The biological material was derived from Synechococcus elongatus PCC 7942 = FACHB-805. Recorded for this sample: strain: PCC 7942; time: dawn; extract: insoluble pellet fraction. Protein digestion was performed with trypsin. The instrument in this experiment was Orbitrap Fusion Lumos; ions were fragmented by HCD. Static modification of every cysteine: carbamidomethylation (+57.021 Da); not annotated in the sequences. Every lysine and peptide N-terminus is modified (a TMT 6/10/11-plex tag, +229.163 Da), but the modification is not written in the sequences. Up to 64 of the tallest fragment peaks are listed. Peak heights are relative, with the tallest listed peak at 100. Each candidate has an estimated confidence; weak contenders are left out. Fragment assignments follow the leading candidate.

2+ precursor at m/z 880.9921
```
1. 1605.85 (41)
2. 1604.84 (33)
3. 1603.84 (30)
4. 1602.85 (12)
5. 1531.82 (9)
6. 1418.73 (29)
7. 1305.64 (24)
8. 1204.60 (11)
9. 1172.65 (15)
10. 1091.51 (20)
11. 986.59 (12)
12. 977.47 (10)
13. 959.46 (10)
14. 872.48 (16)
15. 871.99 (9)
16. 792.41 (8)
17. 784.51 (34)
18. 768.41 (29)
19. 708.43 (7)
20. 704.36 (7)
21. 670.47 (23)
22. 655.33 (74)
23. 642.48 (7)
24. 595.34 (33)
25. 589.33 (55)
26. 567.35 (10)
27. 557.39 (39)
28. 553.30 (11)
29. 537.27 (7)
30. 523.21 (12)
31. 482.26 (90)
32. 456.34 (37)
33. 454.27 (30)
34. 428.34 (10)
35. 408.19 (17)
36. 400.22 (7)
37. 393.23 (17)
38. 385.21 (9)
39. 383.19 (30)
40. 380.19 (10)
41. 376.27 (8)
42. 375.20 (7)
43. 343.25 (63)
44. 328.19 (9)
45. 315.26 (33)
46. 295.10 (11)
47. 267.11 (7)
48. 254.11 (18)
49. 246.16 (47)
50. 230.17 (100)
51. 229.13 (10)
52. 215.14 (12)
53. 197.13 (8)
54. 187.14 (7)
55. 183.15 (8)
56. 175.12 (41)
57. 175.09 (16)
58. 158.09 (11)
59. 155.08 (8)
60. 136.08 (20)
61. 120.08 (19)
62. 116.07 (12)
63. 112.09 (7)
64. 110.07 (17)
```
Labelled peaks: 230.17 cleaved tag | 343.25 b1 | 589.33 y5 | 246.16 y2 | 175.12 y1 | 557.39 b3 | 456.34 b2 | 784.51 b5 | 315.26 a1 | 1418.73 y12 | 1305.64 y11 | 670.47 b4 | 1091.51 y9 | 872.48 precursor-NH3++ | 1172.65 b8 | 986.59 b6 | 215.14 LT internal | 1204.60 y10 | 158.09 y1-NH3 | 977.47 y8 | 428.34 a2 | 959.46 y8-H2O | 229.13 y2-NH3 | 871.99 precursor-H2O++ | 197.13 LT-H2O internal | 187.14 LT-CO internal | 642.48 a4 | 112.09 immonium R-NH3 | 375.20 y3 | 704.36 y6
Peptide call: LLTLNW[Oxidation]ADTLEAR - 90%
Calculated mass: 1759.9671 Da
Error: +1.4 ppm
Intensity explained: 51%
Backbone bonds with an ion: 11 of 12
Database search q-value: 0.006
Source protein: YbjN domain-containing protein (Synpcc7942_1412, Q31NC7)
Protein's organism: Synechococcus elongatus